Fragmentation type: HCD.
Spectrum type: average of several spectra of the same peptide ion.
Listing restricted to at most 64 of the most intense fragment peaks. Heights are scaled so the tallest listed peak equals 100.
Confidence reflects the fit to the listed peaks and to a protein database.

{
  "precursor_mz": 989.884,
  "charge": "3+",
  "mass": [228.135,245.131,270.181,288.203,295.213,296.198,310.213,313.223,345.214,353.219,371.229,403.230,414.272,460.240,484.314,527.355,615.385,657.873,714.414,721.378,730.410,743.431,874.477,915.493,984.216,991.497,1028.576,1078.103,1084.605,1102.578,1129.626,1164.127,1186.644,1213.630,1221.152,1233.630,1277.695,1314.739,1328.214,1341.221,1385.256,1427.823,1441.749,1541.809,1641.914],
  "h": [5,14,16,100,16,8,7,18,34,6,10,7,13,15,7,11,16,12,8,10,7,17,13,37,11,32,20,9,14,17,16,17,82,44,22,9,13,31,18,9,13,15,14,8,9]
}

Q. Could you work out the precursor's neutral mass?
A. 2966.630 Da, from (m/z − 1.00728) × 3.

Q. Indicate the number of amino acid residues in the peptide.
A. 28 amino acid residues.

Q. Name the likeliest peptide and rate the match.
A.
- AKLTLNGDTAVELDVLKGTLGQDVIDIR, confident

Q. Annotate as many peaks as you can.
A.
288.203 → y2
1186.644 → y11
915.493 → y8
1314.739 → y12
1221.152 → y23²⁺
1028.576 → y9
313.223 → b3
1328.214 → y25²⁺
1164.127 → y22²⁺
615.385 → y5
295.213 → b3-H2O
1129.626 → y10
1427.823 → y13
1084.605 → b11
1441.749 → b14
1277.695 → y24²⁺
414.272 → b4
657.873 → y12²⁺
984.216 → parent-NH3³⁺
527.355 → b5
721.378 → b14²⁺
1641.914 → y15
1078.103 → y20²⁺
296.198 → b3-NH3
714.414 → y13²⁺
730.410 → y6
403.230 → y3
228.135 → internal-LN

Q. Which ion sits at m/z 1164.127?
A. Peak at m/z 1164.127, assigned y22²⁺: the last 22 residues (GDTAVELDVLKGTLGQDVIDIR), charge 2+.

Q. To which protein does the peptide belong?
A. Citrate synthase (gltA, P0ABH7), residues 6 to 33.